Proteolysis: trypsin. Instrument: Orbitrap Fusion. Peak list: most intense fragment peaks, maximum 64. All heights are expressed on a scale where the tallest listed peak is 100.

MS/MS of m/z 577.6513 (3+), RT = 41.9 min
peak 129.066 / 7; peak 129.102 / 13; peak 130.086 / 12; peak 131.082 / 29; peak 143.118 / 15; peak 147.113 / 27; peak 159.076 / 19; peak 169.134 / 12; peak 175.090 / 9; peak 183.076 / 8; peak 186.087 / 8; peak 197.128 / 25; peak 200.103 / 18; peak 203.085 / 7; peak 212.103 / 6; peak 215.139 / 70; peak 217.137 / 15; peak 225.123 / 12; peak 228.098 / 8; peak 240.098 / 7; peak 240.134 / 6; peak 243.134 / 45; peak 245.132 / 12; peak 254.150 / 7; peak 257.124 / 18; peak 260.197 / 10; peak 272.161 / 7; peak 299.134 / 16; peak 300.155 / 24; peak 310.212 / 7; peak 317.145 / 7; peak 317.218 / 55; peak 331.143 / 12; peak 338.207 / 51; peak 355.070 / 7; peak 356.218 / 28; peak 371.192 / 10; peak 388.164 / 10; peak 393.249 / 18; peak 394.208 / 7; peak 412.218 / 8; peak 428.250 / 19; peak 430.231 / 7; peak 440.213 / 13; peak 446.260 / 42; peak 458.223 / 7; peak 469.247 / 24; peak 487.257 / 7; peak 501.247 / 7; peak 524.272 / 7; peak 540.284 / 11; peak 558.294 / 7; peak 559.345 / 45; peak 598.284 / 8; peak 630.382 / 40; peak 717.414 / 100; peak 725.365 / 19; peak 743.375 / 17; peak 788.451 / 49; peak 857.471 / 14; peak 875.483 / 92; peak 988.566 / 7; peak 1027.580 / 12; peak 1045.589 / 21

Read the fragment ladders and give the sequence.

The precursor's neutral mass is 1729.932 Da, given m/z 577.6513 and charge 3+.

The y series goes from the C-terminus, and its starting value is water plus a proton (19.018):
y1 147.113: +128.095 = K
y2 260.197: +113.084 = L/I
y3 317.218: +57.021 = G
y4 446.260: +129.042 = E
y5 559.345: +113.085 = L/I
y6 630.382: +71.037 = A
y7 717.414: +87.032 = S
y8 788.451: +71.037 = A
y9 875.483: +87.032 = S
y10 988.566: +113.083 = L/I
y11 1045.589: +57.023 = G
Last y -> MH+ (whole peptide): 685.35 = an open gap

b series, reading in from the N-terminus, initial value a proton (1.007):
b2 243.134: +242.127 = perhaps E + L/I, or K + N (order unknown)
b3 356.218: +113.084 = L/I
b4 487.257: +131.039 = M
b5 558.294: +71.037 = A
b7 743.375: +185.081 = perhaps A + N, or G + Q (order unknown)

Joining the ladders at b 558.294 and y 1045.589: 128.06 = Q

So far the sequence reads <242.127>LMAQGLSASALEGLK, with masses in place of the unread parts. L stands for leucine or isoleucine, which have the same mass.

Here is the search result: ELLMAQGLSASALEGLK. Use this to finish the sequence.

EL weighs 242.127, for the gap of 242.127.
The peptide's calculated mass is 1729.928 Da.

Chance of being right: 0.99
Fragment annotation: y1-H2O 129.102, y1-NH3 130.086, SA-CO internal 131.082, y1 147.113, SA internal 159.076, MA-CO internal 175.090, QG internal 186.087, AQ internal 200.103, MA internal 203.085, a2 215.139, LM-CO internal 217.137, b2-H2O 225.123, b2 243.134, LM internal 245.132, LSA-H2O internal 254.150, AQG internal 257.124, y2 260.197, LSA internal 272.161, LEG internal 300.155, SASA internal 317.145, y3 317.218, MAQ internal 331.143, b3-H2O 338.207, b3 356.218, ALEG internal 371.192, MAQG internal 388.164, y4-H2O 428.250, y4 446.260, b4-H2O 469.247, b4 487.257, b5-H2O 540.284, b5 558.294, y5 559.345, y6 630.382, y7 717.414, b7-H2O 725.365, b7 743.375, y8 788.451, y9-H2O 857.471, y9 875.483, y10 988.566, y11-H2O 1027.580, y11 1045.589